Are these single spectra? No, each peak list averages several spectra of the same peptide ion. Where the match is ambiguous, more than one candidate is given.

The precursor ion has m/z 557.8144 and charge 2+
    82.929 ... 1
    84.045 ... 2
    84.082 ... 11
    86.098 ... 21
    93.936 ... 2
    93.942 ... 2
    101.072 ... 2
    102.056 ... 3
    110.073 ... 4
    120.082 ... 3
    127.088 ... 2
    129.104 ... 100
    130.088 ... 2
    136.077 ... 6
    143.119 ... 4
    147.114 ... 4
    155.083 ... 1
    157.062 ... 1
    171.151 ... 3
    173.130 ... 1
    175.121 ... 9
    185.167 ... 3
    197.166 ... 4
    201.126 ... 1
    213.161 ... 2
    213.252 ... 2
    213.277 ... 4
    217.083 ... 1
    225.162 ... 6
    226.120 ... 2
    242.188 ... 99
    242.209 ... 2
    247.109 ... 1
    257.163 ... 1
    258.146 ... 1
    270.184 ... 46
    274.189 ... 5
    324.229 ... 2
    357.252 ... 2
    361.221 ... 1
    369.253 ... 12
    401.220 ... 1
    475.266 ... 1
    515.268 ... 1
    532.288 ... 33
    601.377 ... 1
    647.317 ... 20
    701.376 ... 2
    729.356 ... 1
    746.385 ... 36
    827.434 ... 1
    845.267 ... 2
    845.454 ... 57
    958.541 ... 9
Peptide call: (cam)-VLVVDGGGSVR
Confidence: 99%
Also possible: none
Share of listed intensity explained: 84% | Source protein: Regulator of ribonuclease activity A (rraA, P0A8R0) | Organism: Escherichia coli | Order taken from the database: none
Fragment assignments: a1 at 129.104 | a2 at 242.188 | y9 at 845.454 | b2 at 270.184 | y8 at 746.385 | y6 at 532.288 | imm L/I at 86.098 | y7 at 647.317 | b3 at 369.253 | y1 at 175.121 | y10 at 958.541 | y2 at 274.189 | internal LV-CO at 185.167 | internal LV at 213.161 | y5 at 475.266 | y3 at 361.221 | y8-NH3 at 729.356 | y4-NH3 at 401.220 | y2-NH3 at 257.163

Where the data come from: Species: Escherichia coli. How were the ions fragmented? By HCD.